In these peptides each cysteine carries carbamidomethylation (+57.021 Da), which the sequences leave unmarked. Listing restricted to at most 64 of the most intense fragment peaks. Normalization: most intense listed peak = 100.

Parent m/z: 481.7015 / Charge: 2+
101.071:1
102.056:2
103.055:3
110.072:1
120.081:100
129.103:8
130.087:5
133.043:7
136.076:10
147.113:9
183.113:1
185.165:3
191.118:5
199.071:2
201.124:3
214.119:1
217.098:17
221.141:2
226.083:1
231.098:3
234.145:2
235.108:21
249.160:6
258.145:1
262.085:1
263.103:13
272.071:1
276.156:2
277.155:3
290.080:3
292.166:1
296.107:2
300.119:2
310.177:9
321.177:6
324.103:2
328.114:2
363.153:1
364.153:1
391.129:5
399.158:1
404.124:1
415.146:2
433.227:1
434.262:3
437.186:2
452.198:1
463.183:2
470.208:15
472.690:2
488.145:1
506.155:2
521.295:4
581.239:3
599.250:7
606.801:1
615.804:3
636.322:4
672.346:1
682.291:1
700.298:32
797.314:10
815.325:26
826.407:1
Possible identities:
#1 FDTECYK, 99%
PTMs: only the fixed ones; Chemical formula: C42H59N9O15S; Calculated mass: 961.3851 Da; Explained intensity: 76%; Bonds covered: 6 of 6; Observed mass: 961.388 Da
Fragment matches:
Imm-F	120.08
y_5	700.30
y_6	815.33
a_2	235.11
y_3	470.21
b_2	263.10
y_6-H2O	797.31
Imm-Y	136.08
y_2	310.18
y_1	147.11
y_1-H2O	129.10
Imm-C(cam)	133.04
y_4	599.25
y_1-NH3	130.09
internal TEC	391.13
y_4-H2O	581.24
internal EC	290.08
internal TE	231.10
internal CY-CO	296.11
internal CY	324.10
Imm-E	102.06
internal DTEC	506.16
y_2-H2O	292.17
y_6-H2O(2+)	399.16
b_3	364.15
y_3-H2O	452.20
internal EC-CO	262.09
internal EC-H2O	272.07
y_5-H2O	682.29
Probable co-eluting peptide: YICENQDSISSK (3+, m/z 481.89): y_2 234.15, b_2 277.16, y_3 321.18, y_4 434.26, b_3 437.19, y_5 521.30, y_6 636.32

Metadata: Sample source (organism): Homo sapiens. Experimental condition: material: colorectal tissue, microdissected cells (FFPE); clinical group: adenoma. Enzymatic digestion was performed using trypsin. Fragmentation technique: HCD.